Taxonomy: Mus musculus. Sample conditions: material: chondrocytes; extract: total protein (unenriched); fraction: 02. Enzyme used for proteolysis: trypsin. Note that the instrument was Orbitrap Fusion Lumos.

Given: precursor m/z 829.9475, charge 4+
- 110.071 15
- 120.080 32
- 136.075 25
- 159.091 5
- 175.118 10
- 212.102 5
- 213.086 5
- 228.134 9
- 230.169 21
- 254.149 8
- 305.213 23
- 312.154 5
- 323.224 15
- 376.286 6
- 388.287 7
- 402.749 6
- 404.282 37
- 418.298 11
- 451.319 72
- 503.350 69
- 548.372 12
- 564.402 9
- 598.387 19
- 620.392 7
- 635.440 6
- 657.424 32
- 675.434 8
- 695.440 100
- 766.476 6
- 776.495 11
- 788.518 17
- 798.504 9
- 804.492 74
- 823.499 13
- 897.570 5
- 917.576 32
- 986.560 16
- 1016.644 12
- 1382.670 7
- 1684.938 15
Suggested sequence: [TMTpro]-VVPGFIVQGGDPTGTGTGGESIYGAPFK[TMTpro] (probable, 90%)
Calculated mass: 3315.7636 Da
Mass error: -0.8 ppm
Intensity explained: 75%
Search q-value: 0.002
Source protein: Spliceosome-associated protein CWC27 homolog (Cwc27, Q3TKY6)
Location: 57-84
What each peak is:
- 451.319: y1
- 598.387: y2
- 695.440: y3
- 766.476: y4
- 823.499: y5
- 986.560: y6
- 404.282: b1
- 503.350: b2
- 657.424: b4
- 804.492: b5
- 917.576: b6
- 1016.644: b7
- 376.286: a1
- 776.495: a5
- 213.086: internal DP
- 228.134: internal VQ
- 254.149: internal VPG
- 120.080: imm. F
- 136.075: imm. Y
- 305.213: tag ion